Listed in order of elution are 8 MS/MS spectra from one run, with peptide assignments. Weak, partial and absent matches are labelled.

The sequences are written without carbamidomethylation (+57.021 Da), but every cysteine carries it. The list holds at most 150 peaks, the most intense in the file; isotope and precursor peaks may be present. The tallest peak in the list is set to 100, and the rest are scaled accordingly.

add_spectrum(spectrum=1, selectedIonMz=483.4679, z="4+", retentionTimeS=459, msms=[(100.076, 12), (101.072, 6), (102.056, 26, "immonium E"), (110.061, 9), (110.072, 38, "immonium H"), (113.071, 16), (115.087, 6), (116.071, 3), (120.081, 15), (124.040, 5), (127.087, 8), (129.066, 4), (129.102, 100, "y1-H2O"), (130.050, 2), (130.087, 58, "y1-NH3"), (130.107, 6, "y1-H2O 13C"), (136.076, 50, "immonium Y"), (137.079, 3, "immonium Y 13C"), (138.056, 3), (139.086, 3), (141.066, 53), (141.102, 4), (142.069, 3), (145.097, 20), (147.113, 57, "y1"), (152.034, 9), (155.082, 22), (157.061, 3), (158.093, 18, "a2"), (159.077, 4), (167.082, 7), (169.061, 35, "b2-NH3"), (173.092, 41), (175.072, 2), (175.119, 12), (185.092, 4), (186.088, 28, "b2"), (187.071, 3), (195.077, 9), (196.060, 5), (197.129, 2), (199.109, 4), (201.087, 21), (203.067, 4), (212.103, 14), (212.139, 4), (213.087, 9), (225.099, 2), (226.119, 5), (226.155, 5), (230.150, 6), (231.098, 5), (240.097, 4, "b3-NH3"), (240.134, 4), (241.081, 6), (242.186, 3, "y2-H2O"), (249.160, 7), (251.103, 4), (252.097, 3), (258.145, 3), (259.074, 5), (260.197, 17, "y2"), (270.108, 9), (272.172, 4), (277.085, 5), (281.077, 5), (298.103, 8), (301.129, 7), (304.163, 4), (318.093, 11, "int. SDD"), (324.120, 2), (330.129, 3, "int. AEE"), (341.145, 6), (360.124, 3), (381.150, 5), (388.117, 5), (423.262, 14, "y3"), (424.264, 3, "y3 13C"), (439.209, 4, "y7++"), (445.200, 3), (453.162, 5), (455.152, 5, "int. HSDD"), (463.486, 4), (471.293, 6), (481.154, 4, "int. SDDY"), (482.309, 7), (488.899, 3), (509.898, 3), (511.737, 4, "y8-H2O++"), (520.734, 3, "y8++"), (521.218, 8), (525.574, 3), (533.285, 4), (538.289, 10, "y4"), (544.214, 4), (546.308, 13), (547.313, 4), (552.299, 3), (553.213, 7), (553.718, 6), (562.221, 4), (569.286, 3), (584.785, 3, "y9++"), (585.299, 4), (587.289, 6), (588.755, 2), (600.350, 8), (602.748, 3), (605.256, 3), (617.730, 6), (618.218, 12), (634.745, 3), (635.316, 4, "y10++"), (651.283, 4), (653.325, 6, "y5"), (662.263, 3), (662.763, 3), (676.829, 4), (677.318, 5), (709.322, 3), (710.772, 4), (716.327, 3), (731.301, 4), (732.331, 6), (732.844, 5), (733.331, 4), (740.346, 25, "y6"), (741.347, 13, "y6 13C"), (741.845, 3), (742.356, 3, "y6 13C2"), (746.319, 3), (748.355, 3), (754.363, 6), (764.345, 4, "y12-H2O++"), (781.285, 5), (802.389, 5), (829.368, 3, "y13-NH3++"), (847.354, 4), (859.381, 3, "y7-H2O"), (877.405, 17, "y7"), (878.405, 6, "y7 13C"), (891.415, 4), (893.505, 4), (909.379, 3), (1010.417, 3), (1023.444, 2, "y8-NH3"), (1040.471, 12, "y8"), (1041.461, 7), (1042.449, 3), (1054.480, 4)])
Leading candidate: ANAEEM[Oxidation]TKYHSDDYIK
Match confidence: 99%
Alternatives: none close

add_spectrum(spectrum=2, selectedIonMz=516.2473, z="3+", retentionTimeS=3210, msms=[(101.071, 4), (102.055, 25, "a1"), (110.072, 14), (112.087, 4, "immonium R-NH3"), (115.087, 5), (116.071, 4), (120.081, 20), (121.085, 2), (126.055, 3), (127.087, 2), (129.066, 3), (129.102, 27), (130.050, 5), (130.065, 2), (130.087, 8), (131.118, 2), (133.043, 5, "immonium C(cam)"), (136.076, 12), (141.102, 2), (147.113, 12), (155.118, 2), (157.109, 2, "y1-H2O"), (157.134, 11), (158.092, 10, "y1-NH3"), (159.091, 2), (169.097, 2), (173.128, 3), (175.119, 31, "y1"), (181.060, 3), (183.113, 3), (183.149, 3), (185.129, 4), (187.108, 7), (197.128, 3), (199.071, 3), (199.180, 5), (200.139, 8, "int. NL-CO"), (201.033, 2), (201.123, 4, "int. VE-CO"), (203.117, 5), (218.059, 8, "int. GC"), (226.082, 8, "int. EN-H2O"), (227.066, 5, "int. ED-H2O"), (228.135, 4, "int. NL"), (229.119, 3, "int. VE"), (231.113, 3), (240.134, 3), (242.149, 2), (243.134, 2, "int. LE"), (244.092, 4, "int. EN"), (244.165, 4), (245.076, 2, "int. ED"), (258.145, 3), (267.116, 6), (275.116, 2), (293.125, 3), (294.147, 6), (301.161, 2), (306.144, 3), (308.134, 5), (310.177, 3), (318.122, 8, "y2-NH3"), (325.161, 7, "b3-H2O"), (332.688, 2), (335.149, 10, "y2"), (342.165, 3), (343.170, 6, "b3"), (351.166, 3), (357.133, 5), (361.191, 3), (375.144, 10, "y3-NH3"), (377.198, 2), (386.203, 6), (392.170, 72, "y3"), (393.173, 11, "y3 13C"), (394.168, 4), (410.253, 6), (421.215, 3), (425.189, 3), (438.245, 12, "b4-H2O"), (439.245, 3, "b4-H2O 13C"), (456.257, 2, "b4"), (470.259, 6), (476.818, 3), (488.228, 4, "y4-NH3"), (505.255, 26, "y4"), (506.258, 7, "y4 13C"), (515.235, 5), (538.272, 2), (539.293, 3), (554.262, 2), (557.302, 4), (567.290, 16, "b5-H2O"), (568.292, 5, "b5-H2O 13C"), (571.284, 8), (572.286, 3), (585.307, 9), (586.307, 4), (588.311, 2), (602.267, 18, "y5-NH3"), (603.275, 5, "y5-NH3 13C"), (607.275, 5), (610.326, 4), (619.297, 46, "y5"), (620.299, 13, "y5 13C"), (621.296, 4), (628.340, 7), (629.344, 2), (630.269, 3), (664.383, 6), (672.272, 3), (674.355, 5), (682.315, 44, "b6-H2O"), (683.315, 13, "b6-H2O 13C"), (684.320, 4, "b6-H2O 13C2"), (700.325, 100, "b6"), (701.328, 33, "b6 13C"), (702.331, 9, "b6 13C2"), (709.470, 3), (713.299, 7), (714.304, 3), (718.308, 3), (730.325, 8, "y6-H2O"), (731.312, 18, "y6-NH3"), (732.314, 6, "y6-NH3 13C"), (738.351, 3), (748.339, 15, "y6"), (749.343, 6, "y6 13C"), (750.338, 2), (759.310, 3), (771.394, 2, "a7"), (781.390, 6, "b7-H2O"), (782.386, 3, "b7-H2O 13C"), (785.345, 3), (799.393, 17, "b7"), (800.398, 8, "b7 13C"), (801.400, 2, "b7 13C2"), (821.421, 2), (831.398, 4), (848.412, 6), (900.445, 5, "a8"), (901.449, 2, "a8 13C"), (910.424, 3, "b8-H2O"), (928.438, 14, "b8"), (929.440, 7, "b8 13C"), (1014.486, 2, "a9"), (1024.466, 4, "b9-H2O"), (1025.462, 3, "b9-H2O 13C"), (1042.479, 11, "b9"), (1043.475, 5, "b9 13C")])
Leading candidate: EGRLEDVENLGCR
Match confidence: 99%
Alternatives: none close

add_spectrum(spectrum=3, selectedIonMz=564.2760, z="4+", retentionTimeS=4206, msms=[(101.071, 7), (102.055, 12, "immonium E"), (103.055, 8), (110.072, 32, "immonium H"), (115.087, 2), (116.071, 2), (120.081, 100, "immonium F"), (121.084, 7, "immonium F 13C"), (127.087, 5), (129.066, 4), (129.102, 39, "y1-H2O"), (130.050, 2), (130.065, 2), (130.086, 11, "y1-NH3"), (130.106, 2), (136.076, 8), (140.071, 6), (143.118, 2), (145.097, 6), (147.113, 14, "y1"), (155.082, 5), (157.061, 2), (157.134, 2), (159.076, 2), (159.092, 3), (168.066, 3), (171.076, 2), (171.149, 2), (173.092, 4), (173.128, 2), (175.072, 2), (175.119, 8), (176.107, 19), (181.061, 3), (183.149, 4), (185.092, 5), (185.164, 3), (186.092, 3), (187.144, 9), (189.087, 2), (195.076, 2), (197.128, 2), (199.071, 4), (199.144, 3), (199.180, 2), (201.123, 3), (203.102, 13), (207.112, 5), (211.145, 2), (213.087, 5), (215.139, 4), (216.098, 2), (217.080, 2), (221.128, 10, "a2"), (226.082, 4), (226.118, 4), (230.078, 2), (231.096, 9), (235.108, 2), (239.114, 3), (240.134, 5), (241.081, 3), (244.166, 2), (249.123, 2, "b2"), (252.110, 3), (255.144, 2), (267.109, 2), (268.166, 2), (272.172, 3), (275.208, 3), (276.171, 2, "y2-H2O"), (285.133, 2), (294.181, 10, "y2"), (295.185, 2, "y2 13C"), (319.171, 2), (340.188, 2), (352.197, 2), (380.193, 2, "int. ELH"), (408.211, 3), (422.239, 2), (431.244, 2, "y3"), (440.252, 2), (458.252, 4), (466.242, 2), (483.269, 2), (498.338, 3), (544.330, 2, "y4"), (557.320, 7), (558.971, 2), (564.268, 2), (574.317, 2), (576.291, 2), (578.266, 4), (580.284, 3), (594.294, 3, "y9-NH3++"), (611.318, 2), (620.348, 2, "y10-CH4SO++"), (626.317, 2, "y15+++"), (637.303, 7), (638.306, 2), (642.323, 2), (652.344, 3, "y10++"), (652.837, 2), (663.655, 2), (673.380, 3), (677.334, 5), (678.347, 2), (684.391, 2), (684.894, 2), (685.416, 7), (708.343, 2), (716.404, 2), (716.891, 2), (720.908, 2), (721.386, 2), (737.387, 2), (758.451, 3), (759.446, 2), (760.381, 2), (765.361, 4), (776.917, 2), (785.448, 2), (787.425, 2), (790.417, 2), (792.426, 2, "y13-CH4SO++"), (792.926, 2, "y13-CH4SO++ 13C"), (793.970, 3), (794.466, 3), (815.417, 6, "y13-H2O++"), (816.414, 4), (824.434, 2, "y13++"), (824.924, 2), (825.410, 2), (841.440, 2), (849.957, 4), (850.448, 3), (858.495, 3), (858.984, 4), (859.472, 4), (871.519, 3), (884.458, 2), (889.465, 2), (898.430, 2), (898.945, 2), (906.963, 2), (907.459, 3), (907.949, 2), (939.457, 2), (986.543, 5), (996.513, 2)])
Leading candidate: FTENDSEKVDRLM[Oxidation]ELHFK
Match confidence: 90%
Alternatives: none close

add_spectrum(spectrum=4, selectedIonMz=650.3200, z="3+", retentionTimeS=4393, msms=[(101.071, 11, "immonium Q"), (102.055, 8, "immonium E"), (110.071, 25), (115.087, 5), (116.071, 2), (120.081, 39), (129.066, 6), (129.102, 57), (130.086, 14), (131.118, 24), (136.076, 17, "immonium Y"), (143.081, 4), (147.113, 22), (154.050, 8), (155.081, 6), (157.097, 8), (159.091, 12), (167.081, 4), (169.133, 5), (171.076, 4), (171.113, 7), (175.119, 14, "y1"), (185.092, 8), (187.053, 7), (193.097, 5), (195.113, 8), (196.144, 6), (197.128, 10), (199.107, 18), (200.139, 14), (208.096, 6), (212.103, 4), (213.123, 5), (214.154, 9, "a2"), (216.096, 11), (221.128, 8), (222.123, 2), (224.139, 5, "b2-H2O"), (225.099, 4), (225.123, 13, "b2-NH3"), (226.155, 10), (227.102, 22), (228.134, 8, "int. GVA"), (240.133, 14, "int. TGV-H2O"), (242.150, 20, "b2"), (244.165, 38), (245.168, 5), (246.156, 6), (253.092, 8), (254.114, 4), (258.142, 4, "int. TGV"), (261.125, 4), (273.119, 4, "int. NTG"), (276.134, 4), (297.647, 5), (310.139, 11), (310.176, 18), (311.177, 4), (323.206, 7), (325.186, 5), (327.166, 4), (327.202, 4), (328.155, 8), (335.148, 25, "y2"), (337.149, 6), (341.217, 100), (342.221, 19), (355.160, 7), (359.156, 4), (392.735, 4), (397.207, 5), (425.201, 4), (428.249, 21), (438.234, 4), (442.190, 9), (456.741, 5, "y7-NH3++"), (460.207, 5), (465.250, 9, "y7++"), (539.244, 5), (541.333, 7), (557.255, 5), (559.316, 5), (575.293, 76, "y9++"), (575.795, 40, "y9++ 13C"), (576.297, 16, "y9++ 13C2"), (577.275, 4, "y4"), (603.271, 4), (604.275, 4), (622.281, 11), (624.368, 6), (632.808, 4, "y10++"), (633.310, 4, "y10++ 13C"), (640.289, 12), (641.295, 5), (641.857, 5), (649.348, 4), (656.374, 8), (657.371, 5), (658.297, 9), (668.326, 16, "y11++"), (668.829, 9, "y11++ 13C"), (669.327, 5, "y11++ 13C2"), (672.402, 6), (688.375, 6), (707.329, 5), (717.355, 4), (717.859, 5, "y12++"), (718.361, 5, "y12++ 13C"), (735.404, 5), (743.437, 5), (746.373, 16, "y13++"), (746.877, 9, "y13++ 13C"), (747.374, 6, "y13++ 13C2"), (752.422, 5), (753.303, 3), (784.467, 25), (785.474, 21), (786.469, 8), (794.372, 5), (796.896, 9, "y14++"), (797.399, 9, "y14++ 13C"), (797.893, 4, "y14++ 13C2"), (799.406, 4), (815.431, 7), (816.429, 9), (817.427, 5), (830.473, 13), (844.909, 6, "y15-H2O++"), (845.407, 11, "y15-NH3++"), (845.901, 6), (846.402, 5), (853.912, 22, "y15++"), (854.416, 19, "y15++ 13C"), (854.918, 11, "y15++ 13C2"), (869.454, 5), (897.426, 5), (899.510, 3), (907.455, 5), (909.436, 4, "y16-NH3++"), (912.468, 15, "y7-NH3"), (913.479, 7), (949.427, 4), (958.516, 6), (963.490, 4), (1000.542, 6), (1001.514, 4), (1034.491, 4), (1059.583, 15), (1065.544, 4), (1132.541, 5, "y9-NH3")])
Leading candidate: LQNTGVADGYPVRLECR as its M+1 isotope
Match confidence: 75%
Alternatives: LQN[Deamidated]TGVADGYPVRLECR, 15%

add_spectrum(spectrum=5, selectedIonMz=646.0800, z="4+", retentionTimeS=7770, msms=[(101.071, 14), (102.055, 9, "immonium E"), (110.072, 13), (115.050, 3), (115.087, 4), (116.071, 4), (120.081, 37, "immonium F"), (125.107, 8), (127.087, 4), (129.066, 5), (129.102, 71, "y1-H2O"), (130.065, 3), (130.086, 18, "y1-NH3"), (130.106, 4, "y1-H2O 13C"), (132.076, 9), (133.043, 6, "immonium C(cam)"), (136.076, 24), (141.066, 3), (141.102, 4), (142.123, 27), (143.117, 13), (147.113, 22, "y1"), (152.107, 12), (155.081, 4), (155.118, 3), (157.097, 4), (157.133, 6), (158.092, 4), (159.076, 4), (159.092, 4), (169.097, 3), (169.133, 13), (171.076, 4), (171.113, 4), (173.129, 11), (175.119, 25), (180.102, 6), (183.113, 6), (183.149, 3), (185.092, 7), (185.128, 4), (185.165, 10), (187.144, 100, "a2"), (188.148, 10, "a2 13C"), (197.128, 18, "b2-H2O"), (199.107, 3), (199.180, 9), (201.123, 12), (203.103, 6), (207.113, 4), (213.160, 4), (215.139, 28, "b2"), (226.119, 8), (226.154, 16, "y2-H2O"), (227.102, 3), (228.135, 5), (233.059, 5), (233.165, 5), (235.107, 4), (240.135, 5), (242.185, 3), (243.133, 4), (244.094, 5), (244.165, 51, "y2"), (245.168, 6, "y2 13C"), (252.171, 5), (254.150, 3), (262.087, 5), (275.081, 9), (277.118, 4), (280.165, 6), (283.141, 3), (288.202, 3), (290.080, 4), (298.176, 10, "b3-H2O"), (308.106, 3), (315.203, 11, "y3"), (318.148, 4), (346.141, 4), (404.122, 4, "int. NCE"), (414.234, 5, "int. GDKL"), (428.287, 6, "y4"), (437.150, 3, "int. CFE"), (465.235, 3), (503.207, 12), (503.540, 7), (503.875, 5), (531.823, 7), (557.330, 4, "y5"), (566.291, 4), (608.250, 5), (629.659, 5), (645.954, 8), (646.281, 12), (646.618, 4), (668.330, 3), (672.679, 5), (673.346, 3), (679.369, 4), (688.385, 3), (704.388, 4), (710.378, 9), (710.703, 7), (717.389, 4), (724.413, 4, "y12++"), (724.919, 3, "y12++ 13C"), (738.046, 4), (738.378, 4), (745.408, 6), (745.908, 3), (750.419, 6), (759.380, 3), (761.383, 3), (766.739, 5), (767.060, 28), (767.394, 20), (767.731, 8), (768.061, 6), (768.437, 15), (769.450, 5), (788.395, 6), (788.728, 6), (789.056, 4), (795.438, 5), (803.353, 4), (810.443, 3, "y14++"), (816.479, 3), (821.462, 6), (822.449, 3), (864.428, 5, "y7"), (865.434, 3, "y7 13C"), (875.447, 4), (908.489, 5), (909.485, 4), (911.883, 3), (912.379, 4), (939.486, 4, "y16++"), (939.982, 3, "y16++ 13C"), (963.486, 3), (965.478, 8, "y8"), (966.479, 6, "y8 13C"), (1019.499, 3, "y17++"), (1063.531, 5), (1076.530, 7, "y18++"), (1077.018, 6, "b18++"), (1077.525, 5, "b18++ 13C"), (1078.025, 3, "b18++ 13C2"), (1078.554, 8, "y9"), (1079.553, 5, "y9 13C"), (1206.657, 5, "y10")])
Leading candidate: LTTINCEEGDKLKLTCFELAPK as its M+1 isotope
Match confidence: 50%
Alternatives: LTTIN[Deamidated]CEEGDKLKLTCFELAPK, 40%
A deamidated peptide is hard to tell from a heavier isotope of the unmodified one.

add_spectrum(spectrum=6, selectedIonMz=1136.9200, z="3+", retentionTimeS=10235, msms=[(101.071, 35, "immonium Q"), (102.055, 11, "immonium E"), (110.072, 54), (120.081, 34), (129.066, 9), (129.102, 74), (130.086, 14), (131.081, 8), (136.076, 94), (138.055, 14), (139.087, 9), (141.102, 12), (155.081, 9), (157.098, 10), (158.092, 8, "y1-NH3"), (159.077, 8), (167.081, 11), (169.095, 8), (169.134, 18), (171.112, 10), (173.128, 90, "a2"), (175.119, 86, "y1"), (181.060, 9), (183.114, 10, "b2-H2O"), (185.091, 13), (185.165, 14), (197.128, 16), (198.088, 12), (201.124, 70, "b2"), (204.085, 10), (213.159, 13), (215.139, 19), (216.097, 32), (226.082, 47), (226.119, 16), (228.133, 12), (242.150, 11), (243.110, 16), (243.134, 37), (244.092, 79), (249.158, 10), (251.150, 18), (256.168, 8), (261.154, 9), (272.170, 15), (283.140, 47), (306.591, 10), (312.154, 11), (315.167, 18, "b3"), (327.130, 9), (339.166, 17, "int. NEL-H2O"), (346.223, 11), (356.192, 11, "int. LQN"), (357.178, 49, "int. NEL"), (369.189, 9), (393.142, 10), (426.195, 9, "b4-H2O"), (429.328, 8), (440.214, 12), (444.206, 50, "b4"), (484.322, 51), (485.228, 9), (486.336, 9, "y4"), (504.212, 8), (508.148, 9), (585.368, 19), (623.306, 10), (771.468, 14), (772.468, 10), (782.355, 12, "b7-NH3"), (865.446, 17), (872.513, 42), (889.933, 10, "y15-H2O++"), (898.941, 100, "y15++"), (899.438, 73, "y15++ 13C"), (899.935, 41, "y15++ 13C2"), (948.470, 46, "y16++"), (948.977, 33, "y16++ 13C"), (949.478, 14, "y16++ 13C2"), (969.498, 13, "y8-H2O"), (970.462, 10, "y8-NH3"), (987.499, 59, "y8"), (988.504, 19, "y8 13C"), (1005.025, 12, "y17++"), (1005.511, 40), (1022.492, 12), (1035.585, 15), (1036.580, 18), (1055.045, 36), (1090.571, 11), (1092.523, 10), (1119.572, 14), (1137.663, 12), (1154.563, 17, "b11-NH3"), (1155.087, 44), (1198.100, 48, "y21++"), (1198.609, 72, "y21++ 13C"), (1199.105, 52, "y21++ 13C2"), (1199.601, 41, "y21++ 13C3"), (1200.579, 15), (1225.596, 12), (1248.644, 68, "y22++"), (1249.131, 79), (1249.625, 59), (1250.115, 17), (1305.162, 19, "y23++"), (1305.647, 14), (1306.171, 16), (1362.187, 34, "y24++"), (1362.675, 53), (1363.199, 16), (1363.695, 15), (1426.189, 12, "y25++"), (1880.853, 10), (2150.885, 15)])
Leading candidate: TVNELQNLTSAEVIVPRDQTPDENEEVIVR as its M+1 isotope
Match confidence: 75%
Alternatives: TVNELQ[Deamidated]NLTSAEVIVPRDQTPDENEEVIVR, 10%

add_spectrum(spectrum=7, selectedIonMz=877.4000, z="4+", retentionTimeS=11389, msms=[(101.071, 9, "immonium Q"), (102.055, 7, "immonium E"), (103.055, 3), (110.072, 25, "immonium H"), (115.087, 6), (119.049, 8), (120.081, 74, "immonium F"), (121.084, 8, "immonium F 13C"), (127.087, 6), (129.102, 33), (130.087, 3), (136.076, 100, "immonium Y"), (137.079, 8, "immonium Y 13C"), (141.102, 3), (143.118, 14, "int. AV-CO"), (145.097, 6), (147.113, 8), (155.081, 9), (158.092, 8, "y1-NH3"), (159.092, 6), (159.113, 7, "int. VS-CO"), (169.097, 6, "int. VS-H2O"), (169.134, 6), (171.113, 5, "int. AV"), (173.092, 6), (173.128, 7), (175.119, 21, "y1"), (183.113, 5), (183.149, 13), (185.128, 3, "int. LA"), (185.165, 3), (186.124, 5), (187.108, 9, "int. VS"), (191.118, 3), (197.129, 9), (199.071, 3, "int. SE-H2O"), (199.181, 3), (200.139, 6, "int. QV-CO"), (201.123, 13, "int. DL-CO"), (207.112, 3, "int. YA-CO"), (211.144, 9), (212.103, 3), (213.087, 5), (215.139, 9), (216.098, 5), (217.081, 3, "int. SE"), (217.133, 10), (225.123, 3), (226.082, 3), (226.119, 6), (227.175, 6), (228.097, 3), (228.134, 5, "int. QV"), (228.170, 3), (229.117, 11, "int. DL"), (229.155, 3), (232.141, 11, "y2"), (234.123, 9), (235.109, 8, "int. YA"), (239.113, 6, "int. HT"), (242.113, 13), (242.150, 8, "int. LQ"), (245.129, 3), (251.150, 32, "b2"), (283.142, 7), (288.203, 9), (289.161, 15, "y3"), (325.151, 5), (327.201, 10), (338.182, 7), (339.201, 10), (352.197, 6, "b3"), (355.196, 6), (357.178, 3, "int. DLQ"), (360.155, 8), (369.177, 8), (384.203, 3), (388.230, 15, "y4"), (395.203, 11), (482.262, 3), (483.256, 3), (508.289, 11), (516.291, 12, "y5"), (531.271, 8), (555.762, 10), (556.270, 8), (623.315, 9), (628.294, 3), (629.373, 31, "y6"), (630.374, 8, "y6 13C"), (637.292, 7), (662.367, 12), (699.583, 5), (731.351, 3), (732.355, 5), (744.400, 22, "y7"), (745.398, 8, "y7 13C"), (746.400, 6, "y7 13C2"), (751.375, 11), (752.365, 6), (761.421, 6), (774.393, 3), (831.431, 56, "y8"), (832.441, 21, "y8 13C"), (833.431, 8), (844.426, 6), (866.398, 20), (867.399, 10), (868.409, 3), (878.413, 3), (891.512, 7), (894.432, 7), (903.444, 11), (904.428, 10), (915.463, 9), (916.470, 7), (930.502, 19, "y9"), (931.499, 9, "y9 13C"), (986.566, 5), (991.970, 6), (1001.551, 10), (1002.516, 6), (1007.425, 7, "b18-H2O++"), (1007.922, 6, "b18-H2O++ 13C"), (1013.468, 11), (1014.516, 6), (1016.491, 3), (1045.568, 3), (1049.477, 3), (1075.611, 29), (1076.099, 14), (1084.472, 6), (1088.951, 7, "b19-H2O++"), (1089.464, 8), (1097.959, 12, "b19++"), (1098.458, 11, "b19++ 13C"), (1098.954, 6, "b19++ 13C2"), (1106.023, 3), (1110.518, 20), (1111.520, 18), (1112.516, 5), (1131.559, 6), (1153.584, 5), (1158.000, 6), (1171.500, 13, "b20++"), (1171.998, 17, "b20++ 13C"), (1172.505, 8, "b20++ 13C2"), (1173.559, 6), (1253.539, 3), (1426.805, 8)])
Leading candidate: LHTFGDENEDDSELARDSYFYAVSDLQVGGR as its M+1 isotope
Match confidence: 90%
Alternatives: none close

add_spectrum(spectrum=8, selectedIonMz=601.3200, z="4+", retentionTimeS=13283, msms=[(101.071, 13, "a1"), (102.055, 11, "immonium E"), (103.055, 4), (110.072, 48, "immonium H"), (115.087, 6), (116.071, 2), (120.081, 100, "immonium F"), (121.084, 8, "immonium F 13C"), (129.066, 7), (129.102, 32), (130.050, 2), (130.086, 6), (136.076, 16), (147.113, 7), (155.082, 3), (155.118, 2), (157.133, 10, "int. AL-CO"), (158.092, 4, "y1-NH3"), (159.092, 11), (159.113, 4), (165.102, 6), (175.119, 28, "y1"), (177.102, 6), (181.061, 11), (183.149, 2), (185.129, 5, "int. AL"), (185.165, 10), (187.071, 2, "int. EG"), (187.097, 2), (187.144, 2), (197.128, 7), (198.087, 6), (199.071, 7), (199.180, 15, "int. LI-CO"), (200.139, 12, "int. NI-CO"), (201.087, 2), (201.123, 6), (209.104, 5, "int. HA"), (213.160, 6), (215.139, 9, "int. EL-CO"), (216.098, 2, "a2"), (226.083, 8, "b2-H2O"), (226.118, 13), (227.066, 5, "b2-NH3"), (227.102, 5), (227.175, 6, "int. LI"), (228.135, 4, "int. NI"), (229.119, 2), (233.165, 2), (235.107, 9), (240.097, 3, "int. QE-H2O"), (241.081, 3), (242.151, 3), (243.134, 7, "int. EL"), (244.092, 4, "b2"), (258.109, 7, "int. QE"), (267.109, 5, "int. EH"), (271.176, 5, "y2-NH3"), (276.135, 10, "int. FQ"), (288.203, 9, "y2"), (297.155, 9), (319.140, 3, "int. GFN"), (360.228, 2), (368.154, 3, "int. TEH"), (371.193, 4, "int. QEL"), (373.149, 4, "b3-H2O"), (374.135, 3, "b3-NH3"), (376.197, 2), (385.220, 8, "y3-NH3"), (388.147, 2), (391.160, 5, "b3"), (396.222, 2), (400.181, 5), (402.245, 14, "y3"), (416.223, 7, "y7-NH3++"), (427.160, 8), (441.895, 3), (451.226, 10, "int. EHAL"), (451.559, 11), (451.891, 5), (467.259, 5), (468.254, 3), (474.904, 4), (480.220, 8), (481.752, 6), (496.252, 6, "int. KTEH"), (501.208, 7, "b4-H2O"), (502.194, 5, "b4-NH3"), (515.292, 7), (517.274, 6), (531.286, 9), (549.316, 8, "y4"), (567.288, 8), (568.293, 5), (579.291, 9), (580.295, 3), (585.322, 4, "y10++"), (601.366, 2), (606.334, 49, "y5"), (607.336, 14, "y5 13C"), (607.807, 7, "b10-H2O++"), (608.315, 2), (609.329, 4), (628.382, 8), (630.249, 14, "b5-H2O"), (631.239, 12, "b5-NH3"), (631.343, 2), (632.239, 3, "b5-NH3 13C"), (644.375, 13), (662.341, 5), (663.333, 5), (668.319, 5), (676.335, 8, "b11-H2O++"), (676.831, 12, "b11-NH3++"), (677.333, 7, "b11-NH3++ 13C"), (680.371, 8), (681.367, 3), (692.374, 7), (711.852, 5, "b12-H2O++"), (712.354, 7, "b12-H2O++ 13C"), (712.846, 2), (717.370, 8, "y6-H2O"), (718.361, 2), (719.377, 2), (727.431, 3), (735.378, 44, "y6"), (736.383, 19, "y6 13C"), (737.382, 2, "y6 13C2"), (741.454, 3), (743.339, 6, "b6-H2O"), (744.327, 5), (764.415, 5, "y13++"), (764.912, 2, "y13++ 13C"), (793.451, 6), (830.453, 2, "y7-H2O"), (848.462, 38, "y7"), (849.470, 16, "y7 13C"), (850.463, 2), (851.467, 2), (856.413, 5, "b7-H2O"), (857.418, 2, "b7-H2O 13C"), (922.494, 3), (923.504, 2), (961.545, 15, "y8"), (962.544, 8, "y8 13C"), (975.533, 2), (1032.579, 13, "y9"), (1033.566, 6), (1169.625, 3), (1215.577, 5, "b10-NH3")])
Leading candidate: QDFQELIKTEHALLEGFNIR as its M+1 isotope
Match confidence: 90%
Alternatives: none close

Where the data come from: Sample source (organism): Homo sapiens. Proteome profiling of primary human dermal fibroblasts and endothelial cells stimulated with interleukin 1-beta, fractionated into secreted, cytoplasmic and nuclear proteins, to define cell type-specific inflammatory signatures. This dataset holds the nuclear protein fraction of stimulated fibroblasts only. Interleukin 1-beta stimulated fibroblasts fractionated into nuclear proteins; bottom-up digestion, data-dependent LC-MS/MS on a Q Exactive Orbitrap, MaxQuant label-free quantification. Experimental condition: material: fibroblast cells; treatment: interleukin 1-beta; extract: nuclear protein fraction; method: data-dependent LC-MS/MS, Q Exactive, label-free. enzyme=trypsin. Tandem mass spectra were obtained by HCD.